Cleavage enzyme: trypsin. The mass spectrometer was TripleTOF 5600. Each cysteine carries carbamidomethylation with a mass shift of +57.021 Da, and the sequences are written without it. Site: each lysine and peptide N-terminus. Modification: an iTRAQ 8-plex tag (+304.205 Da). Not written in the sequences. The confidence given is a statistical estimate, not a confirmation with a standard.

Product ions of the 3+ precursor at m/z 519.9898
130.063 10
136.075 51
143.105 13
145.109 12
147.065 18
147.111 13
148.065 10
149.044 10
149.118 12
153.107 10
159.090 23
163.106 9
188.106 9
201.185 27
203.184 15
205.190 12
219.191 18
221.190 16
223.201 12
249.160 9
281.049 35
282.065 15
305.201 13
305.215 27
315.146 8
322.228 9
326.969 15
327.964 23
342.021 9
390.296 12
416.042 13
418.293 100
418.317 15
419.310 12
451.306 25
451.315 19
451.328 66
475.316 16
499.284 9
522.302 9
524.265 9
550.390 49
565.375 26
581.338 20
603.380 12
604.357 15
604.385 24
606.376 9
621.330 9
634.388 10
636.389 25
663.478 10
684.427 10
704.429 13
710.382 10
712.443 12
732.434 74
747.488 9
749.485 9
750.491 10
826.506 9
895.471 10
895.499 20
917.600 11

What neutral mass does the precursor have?
The value is 1556.948 Da, the product of (m/z − 1.00728) and 3.

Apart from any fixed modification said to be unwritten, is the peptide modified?
No modifications to list.

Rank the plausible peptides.
LWQYLVK
Assignment confidence: very high

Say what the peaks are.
{"136.08": "Y immonium", "159.09": "W immonium", "305.22": "intact tag", "390.30": "a1", "418.29": "b1", "451.32": "y1", "550.39": "y2", "604.39": "b2", "663.48": "y3", "704.43": "a3", "732.43": "b3", "895.50": "b4"}

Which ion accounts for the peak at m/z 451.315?
The annotation at m/z 451.315 is y1, which stands for the last residue (K), charge 1+.

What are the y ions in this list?
y1, y2 and y3.

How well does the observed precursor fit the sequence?
Expected m/z 519.9919; deviation -4.1 ppm.